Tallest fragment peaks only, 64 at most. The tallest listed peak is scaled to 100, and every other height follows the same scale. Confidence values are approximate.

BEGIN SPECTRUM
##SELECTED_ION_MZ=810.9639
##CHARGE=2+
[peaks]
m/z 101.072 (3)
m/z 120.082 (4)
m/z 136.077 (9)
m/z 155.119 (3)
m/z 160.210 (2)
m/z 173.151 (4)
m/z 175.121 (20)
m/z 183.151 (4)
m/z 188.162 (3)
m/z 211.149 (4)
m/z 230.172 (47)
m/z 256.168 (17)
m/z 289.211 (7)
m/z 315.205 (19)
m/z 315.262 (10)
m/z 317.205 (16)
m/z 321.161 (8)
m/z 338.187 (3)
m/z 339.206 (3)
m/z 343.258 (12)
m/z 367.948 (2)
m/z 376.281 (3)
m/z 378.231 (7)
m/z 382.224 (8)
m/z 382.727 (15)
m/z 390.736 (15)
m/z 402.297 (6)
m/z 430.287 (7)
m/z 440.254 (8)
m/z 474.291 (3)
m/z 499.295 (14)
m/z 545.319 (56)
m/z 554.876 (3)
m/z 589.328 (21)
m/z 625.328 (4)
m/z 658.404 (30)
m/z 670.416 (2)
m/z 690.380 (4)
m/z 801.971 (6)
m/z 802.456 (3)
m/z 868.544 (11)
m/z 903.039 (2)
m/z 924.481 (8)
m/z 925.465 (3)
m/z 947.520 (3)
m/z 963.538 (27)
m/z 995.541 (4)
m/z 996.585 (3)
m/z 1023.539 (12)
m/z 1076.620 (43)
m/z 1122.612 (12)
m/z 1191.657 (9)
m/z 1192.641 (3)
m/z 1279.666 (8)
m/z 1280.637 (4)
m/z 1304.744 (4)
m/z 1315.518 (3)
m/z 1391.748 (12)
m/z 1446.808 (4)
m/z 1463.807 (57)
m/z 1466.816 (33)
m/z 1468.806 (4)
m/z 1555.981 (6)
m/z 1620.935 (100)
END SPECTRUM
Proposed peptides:
1. [+229.1629]-SIDLPIQSSLYR (prob. 0.99)
PTMs: a TMT 6/10/11-plex tag on the N-terminus | Chemical formula: C70[13C]4H122N17[15N]O22 | Theoretical neutral mass: 1619.9086 Da | Precursor mass error: +2.9 ppm | Intensity explained: 54% | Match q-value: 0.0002 | Species: Mus musculus | Order taken from the database: P5-I6, S8-L10
Annotated peaks: 1620.935 (prec); 545.319 (b3); 230.172 (whole tag); 1076.620 (y9); 658.404 (b4); 963.538 (y8); 175.121 (y1); 317.205 (b1); 868.544 (b6); 1191.657 (y10); 136.077 (imm Y); 321.161 (y2-NH3); 430.287 (b2); 289.211 (a1); 801.971 (prec-H2O 2+); 402.297 (a2); 1304.744 (y11); 1446.808 (b11); 625.328 (y5); 101.072 (imm Q); 802.456 (prec-NH3 2+); 339.206 (internal-PIQ); 338.187 (y2); 996.585 (b7)

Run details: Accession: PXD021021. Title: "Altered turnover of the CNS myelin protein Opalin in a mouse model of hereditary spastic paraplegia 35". The origin of the sample is Mus musculus. Sample details: material: brain myelin; mixed conditions: wild type and FA2H knockout at 6, 13 and 17 months. The peptides come from proteins digested with trypsin. Instrument used: LTQ Orbitrap Velos. Fragments with a clear isotope pattern were recalculated as singly charged ions.